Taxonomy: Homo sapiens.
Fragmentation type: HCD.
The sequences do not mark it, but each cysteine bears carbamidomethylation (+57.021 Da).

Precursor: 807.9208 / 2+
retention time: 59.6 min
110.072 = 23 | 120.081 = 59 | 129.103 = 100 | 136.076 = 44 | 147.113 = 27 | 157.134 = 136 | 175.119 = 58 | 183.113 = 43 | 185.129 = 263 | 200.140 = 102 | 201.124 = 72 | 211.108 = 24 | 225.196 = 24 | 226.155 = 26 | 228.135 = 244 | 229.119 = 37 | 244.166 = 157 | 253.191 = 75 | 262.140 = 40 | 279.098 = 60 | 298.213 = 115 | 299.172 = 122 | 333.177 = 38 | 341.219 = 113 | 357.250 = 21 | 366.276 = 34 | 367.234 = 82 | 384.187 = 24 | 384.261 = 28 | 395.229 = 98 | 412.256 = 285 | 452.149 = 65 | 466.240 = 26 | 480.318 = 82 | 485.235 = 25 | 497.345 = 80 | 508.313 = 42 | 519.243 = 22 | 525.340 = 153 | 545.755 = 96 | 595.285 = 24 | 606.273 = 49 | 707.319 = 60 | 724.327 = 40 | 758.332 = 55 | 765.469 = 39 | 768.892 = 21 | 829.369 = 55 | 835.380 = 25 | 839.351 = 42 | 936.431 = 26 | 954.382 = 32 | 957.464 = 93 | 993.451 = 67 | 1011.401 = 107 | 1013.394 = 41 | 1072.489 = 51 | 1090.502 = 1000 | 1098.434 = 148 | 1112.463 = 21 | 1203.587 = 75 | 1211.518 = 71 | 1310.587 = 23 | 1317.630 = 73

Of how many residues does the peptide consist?
Peptide length = 16 residues.

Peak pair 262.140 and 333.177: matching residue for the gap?
gap=71.037; residue=alanine (A); residue mass=71.037

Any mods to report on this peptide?
No, none to report.

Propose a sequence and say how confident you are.
ALLNLPGTQTSGEAKD - very high, 99%

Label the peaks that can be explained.
157.134  a2
185.129  b2
200.140  int. AK
228.135  int. LN
262.140  y2
298.213  b3
333.177  y3
341.219  int. LLN
384.187  int. PGTQ
384.261  a4
395.229  b4-NH3
412.256  b4
485.235  int. PGTQT
497.345  a5
508.313  b5-NH3
519.243  y5
525.340  b5
545.755  y11^2
606.273  y6
707.319  y7
835.380  y8
936.431  y9
993.451  y10
1072.489  y11-H2O
1090.502  y11
1203.587  y12
1317.630  y13

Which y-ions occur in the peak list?
y2, y3, y5, y6, y7, y8, y9, y10, y11, y12 and y13.

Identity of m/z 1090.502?
You are looking at y11 at m/z 1090.502, which corresponds to the last 11 residues (PGTQTSGEAKD), charge 1+.

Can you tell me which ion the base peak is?
m/z 1090.502 is y11: the last 11 residues (PGTQTSGEAKD), charge 1+.

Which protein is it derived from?
Target of EGR1 protein 1 (TOE1, Q96GM8), residues 348 to 363.